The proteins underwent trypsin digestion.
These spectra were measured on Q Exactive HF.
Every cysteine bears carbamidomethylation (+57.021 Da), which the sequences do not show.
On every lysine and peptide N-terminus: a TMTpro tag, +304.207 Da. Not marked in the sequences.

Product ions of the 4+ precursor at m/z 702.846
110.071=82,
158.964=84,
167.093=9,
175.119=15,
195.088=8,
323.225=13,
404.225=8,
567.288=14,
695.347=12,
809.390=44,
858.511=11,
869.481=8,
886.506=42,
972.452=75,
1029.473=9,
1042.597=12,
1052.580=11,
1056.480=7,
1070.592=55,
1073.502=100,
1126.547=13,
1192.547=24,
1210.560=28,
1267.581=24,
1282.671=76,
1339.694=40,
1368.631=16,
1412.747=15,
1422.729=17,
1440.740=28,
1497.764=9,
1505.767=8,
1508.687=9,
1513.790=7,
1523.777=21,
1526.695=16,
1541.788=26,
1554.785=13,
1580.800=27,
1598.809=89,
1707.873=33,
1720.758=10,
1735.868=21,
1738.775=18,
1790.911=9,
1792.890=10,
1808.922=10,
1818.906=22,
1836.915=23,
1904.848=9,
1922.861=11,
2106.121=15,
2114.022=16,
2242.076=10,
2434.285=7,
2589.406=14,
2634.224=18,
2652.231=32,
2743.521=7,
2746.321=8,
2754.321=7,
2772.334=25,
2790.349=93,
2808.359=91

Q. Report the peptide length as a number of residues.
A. A total of 23 residues.

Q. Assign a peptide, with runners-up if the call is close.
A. {"RPGAAEPSPDGTTGHTYNQYTQR": "near certain"}

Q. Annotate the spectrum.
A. 175.119 = y1, 404.225 = y3, 567.288 = y4, 695.347 = y5, 809.390 = y6, 972.452 = y7, 1073.502 = y8, 1210.560 = y9, 1267.581 = y10, 1368.631 = y11, 1526.695 = y13, 1738.775 = y15, 1922.861 = y17, 886.506 = b6, 1070.592 = b8, 1282.671 = b10, 1339.694 = b11, 1440.740 = b12, 1541.788 = b13, 1598.809 = b14, 1735.868 = b15, 1836.915 = b16, 2114.022 = b18, 2242.076 = b19, 1056.480 = y8-NH3, 1192.547 = y9-H2O, 1508.687 = y13-H2O, 1720.758 = y15-H2O, 1904.848 = y17-H2O, 869.481 = b6-NH3, 1052.580 = b8-H2O, 1422.729 = b12-H2O, 1523.777 = b13-H2O, 1580.800 = b14-H2O, 1818.906 = b16-H2O, 858.511 = a6, 1042.597 = a8, 1412.747 = a12, 1513.790 = a13, 1707.873 = a15, 1808.922 = a16, 2808.359 = precursor, 167.093 = int GH-CO, 195.088 = int GH, 110.071 = immonium H

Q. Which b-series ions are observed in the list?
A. b6, b8, b10, b11, b12, b13, b14, b15, b16, b18 and b19.

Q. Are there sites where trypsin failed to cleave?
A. No missed cleavages.